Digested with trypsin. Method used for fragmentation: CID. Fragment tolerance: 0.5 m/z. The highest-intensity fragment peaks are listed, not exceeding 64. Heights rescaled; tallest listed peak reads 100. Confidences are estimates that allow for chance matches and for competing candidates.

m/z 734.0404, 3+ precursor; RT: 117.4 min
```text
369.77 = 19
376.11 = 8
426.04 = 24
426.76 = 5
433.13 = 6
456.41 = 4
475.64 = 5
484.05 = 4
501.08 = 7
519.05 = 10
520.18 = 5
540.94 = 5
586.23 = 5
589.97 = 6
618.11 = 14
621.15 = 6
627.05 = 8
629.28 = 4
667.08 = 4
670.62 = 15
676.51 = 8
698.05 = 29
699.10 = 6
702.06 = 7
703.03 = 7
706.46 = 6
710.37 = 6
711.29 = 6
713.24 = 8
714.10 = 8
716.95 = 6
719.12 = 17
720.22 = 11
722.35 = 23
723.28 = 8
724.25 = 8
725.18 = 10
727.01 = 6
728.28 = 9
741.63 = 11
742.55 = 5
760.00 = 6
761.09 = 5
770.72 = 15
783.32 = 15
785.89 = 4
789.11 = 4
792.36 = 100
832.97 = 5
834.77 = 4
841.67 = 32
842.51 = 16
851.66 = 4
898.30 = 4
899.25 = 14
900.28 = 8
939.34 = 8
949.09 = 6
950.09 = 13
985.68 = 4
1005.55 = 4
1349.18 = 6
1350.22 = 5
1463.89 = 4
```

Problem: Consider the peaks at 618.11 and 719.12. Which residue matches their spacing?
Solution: Gap: 101.01 | Match: threonine (T) | Residue mass: 101.05

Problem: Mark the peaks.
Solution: y1 = 376.11; y4^2+ = 369.77; y5^2+ = 426.04; y6^2+ = 475.64; y8^2+ = 589.97; y10^2+ = 698.05; y11^2+ = 741.63; y12^2+ = 792.36; y13^2+ = 841.67; y14^2+ = 899.25; y16^3+ = 676.51; b4 = 519.05; b5 = 618.11; b6 = 719.12; b4-18 = 501.08; y12-17^2+ or y12-18^2+ = 783.32; precursor-18^3+ = 728.28

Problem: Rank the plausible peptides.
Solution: (ac)-METDVTSDTVEVLPQHK(tmt)
How sure: near certain

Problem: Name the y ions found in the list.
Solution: y1, y4, y5, y6, y8, y10, y11, y12, y13, y14 and y16.

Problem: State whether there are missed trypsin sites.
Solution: No missed sites.

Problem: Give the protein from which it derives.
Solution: Acyl-CoA dehydrogenase family member 11 (Acad11, Q80XL6, Mus musculus), residues 1 to 17.

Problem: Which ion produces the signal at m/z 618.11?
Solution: m/z 618.11: b5, the first 5 residues (METDV), charge 1+.